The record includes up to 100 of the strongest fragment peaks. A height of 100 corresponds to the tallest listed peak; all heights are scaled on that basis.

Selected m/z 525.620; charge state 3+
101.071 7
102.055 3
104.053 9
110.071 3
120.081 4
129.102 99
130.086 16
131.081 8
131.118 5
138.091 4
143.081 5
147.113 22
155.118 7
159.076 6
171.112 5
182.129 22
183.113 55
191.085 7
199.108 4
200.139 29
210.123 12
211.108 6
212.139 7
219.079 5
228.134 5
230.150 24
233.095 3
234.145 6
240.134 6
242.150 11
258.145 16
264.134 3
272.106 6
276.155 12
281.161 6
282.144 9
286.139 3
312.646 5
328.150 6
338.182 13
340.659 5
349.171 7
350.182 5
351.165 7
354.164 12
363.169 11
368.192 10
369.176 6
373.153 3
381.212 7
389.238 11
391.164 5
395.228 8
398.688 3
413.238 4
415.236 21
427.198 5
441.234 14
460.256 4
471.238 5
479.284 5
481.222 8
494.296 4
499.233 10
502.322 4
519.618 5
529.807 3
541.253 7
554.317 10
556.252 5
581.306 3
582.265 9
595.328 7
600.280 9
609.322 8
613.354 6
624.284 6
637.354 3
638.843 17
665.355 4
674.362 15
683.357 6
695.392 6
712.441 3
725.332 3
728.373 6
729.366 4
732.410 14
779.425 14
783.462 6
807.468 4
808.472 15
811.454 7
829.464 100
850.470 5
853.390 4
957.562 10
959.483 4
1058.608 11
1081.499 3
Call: QVASMTKPTT[+27.9949]IIEK - 65%; QVASMTKPT[+27.9949]TIIEK - 20%
Too few site-determining ions to place the modification firmly.
Protein: Fatty acid-binding protein, heart (FABP3, P05413)
Protein positions: 32-45
Neutral mass: 1573.838 Da
Peak assignments (first sequence):
ion	m/z
y1	147.113
y2	276.155
y3	389.238
y4	502.322
y6	732.410
y7	829.464
y7(2+)	415.236
y8	957.562
y8(2+)	479.284
y9	1058.608
y9(2+)	529.807
y10(2+)	595.328
y11(2+)	638.843
y12(2+)	674.362
b2	228.134
y1-H2O	129.102
y1-NH3	130.086
y2-H2O	258.145
y5-H2O	613.354
y7-H2O	811.454
y12-H2O(2+)	665.355
b2-H2O	210.123
b2-NH3	211.108
b3-H2O	281.161
b3-NH3	282.144
b4-H2O	368.192
b4-NH3	369.176
b5-H2O	499.233
b6-H2O	600.280
b7-H2O	728.373
a1	101.071
a2	200.139
precursor-H2O(3+)	519.618
internal AS-CO	131.081
internal AS	159.076
internal VA	171.112
internal SM-CO	191.085
internal PT	199.108
internal TK-H2O	212.139
internal SM	219.079
internal TK	230.150
internal MT	233.095
internal PTT[+27.9949]	328.150
internal ASMT	391.164
internal PTT[+27.9949]I	441.234
internal PTT[+27.9949]II	554.317
internal PTT[+27.9949]IIE	683.357
immonium E	102.055
immonium M	104.053

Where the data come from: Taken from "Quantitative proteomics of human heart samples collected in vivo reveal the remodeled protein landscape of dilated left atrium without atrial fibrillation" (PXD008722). Taxonomy: Homo sapiens. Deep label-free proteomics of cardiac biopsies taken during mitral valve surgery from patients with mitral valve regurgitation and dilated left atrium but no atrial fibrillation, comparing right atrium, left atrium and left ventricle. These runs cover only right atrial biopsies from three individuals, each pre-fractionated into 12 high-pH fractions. Digested with trypsin. Recorded with HCD fragmentation (instrument: Q Exactive).